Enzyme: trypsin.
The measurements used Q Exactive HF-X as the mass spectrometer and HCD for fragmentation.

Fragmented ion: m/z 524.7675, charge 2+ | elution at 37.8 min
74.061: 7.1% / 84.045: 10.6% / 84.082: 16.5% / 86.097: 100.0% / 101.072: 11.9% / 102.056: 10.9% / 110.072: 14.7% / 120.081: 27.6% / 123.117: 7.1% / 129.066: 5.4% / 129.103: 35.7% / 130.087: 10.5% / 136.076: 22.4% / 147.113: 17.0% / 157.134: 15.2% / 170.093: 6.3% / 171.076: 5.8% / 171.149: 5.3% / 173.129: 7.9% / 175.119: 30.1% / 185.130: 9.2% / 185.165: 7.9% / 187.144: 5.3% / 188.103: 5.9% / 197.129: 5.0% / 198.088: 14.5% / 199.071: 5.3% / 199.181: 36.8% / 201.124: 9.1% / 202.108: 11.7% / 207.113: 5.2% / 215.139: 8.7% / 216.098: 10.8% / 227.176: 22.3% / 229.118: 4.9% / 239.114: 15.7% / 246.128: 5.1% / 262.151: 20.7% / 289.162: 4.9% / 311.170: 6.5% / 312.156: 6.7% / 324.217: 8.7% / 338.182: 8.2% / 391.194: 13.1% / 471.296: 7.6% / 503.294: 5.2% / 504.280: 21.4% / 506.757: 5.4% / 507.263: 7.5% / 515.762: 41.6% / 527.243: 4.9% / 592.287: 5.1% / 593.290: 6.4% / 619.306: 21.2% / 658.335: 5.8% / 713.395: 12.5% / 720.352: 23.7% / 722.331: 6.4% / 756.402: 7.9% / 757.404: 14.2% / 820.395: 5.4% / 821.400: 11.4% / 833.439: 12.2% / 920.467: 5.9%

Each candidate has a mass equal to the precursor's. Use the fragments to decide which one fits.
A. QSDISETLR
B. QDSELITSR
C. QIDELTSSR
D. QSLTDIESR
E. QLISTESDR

Option D. Tally of matched b and y ions: 4 for A, 3 for B, 3 for C, 10 for D and 2 for E.

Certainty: secure
Peak labels: imm. L/I = 86.097 | precursor-H2O++ = 515.762 | y1+ = 175.119 | y6+ = 720.352 | y4+ = 504.280 | y5+ = 619.306 | y2+ = 262.151 | b2-H2O+ = 198.088 | y3+ = 391.194 | y7+ = 833.439 | a1+ = 101.072 | imm. E = 102.056 | b2+ = 216.098 | imm. E-H2O = 84.045 | internal-SL = 201.124 | internal-LT = 215.139 | internal-SL-CO = 173.129 | imm. T = 74.061 | b3-NH3+ = 312.156 | b3-H2O+ = 311.170 | y8+ = 920.467 | a2+ = 188.103 | b6+ = 658.335 | b2-NH3+ = 199.071 | internal-LT-CO = 187.144 | internal-LT-H2O = 197.129 | b5-H2O+ = 527.243 | internal-DI = 229.118